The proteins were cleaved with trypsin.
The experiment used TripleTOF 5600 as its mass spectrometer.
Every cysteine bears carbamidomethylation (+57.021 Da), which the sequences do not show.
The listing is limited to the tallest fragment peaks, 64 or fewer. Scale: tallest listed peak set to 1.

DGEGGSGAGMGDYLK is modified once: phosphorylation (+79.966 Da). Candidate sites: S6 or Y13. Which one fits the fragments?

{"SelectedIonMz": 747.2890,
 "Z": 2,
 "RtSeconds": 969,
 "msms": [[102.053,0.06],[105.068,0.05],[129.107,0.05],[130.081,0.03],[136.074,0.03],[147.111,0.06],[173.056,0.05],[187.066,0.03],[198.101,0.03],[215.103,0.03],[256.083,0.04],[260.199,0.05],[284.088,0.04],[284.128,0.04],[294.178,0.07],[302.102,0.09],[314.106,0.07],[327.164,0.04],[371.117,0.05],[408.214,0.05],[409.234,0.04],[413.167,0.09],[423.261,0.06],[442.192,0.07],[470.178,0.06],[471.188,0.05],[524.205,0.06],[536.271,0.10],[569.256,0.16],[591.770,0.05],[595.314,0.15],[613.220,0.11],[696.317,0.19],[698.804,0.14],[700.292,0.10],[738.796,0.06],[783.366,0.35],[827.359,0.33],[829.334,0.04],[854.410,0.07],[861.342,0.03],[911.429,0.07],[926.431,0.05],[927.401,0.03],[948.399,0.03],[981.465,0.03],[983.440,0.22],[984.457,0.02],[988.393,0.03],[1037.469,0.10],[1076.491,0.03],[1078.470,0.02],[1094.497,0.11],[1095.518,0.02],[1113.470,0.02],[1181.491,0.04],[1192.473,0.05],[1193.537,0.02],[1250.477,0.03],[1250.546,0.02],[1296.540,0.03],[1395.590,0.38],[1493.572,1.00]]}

Judged by y5 at 595.314, y7 at 783.366 and y8 at 854.410, the fit is to S6 and not to Y13. The modified residue is S6: DGEGGS(ph)GAGMGDYLK.

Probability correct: 90%
Peak assignments: {"immonium Y": 136.07, "y1": 147.11, "b2": 173.06, "y2": 260.20, "b3-H2O": 284.09, "b3": 302.10, "y3": 423.26, "y5": 595.31, "b8-H3PO4": 613.22, "y7": 783.37, "y8": 854.41, "y9": 911.43, "y11-H3PO4": 1037.47, "y12-H3PO4": 1094.50, "y12": 1192.47, "prec": 1493.57}